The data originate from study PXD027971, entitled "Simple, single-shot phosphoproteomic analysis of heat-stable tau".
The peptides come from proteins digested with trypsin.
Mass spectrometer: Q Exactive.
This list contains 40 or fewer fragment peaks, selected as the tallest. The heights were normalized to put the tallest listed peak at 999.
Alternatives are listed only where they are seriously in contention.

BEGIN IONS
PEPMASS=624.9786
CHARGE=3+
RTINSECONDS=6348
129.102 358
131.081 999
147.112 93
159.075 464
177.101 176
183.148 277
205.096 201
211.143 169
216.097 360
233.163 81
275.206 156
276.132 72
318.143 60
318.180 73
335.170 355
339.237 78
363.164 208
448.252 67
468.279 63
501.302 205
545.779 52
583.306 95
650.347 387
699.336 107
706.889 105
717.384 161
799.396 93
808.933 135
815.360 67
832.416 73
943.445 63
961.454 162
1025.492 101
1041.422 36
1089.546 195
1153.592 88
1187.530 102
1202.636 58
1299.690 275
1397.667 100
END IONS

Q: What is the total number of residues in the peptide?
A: Its length is 16 residues.

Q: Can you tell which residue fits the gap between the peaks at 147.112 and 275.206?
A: A difference of 128.094 is observed; it matches lysine (K), residue mass 128.095.

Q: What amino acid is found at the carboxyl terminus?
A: Residue: lysine (K).

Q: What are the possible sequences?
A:
  SAGFIPIKEDFS[+79.9663]PEKK 0.99

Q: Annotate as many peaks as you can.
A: a2 (131.081), b2 (159.075), y11-98(2+) (650.347), b3 (216.097), y1-18 (129.102), a4 (335.170), IP-28 internal (183.148), y11-98 (1299.690), b4 (363.164), y4 (501.302), GF internal (205.096), y9-98 (1089.546), GF-28 internal (177.101), IP internal (211.143), y8-98 (961.454), y6-98 (717.384), y2 (275.206), y14-98(2+) (808.933), y11(2+) (699.336), y12-98(2+) (706.889), y9 (1187.530), y11 (1397.667), PIKED internal (583.306), y1 (147.112), PIK internal (339.237), y7-98 (832.416), GFI internal (318.180), AGF internal (276.132), y6 (815.360), PIKE internal (468.279), y10-98 (1202.636), y8-18 (1041.422)